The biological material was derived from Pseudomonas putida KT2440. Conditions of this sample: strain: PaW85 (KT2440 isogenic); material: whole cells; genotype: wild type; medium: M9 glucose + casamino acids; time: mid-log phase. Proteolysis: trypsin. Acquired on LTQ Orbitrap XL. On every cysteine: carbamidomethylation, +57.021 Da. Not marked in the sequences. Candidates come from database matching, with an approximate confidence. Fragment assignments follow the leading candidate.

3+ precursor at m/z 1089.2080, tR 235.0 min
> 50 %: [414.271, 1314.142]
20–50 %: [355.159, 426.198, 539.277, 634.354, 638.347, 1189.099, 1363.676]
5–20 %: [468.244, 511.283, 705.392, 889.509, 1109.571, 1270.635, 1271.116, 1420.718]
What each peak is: 414.271: y4+ | 634.354: y6+ +GY | 705.392: y7+ +A | 889.509: y9+ +AL | 1189.099: y23++ | 1270.635: y24++ +Y | 1314.142: y25++ +S | 1363.676: y26++ +V | 426.198: b4+ | 539.277: b5+ +L | 638.347: b6+ +V | 511.283: a5+ | 355.159: internal PEQ | 468.244: internal PEQL
Best match: APEQLVSYCGSGVTACHNLFALALAGYPLGK at M+1 (85%)
PTMs: only the fixed ones; Formula: C146H226N38O43S2; Calculated mass: 3263.6107 Da; Matched intensity: 92%; Bond coverage: 9 of 30